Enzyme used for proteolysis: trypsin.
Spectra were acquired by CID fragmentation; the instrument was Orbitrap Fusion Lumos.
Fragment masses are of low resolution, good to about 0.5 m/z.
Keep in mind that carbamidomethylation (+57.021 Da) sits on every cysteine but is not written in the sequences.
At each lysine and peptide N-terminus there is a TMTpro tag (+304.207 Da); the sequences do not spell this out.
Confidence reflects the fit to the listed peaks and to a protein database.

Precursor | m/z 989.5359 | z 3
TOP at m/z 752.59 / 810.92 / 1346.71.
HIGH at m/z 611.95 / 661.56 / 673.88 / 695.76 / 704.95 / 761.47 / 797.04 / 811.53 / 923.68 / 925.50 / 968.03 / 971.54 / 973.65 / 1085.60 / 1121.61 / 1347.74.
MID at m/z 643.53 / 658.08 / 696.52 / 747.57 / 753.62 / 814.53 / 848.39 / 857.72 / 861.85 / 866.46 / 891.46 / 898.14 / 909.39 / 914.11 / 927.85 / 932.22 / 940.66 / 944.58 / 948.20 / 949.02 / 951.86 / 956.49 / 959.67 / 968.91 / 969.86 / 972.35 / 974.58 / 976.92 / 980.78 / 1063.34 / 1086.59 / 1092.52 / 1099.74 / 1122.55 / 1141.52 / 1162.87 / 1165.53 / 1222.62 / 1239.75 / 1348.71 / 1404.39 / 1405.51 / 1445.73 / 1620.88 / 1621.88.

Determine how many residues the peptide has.
The peptide is 21 residues long.

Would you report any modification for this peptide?
None.

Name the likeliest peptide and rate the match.
ENFYNIHVSLVPQPSATGEQK (0.99)

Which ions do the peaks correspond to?
611.95 b7^2+; 661.56 b8^2+; 673.88 y10^2+; 704.95 b9^2+; 752.59 b10-H2O^2+; 761.47 b10^2+; 810.92 b11^2+; 814.53 y13-H2O^2+; 848.39 y5-H2O; 866.46 y5; 923.68 b13^2+; 1085.60 b6; 1086.59 b6 13C; 1092.52 b17-H2O^2+; 1121.61 y8; 1122.55 y8 13C; 1222.62 b7; 1346.71 y10; 1347.74 y10 13C; 1445.73 y11; 1620.88 b11; 1621.88 b11 13C

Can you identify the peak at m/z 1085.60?
The peak at m/z 1085.60 comes from b6, that is, the first 6 residues (ENFYNI), charge 1+.